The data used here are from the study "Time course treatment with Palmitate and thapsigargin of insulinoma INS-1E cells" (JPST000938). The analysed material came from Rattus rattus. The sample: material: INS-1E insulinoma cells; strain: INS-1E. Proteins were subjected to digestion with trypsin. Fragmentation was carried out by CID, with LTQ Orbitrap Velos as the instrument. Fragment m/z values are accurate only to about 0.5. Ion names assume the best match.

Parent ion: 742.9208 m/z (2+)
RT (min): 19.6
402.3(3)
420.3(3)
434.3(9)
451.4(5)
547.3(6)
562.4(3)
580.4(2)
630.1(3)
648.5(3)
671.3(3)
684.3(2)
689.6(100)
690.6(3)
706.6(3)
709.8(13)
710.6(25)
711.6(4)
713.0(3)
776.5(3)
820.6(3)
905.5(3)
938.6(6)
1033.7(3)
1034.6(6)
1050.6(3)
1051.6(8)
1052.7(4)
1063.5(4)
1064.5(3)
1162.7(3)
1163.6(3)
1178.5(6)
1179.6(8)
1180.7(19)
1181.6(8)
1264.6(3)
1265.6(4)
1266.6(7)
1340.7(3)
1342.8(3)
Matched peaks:
  451.4 y1 +K(itraq8)
  580.4 y2 +E
  938.6 y5 +TQE
  1051.6 y6 +L
  434.3 b1 +(itraq8)-E
  547.3 b2 +L
  648.5 b3 +T
  776.5 b4 +Q
  905.5 b5 +E
  562.4 y2-H2O
  1033.7 y6-H2O
  1052.7 y6 isotope
ID: (itraq8)-ELTQEEK(itraq8) (99%)
PTMs: an iTRAQ 8-plex tag on the N-terminus and an iTRAQ 8-plex tag on K7
Chemical formula: C50[13C]14H109N15[15N]2O22
Precursor error: -4.9 ppm
Matched intensity: 18%
Backbone bonds with an ion: 6 of 6
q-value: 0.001
Measured neutral mass: 1483.827 Da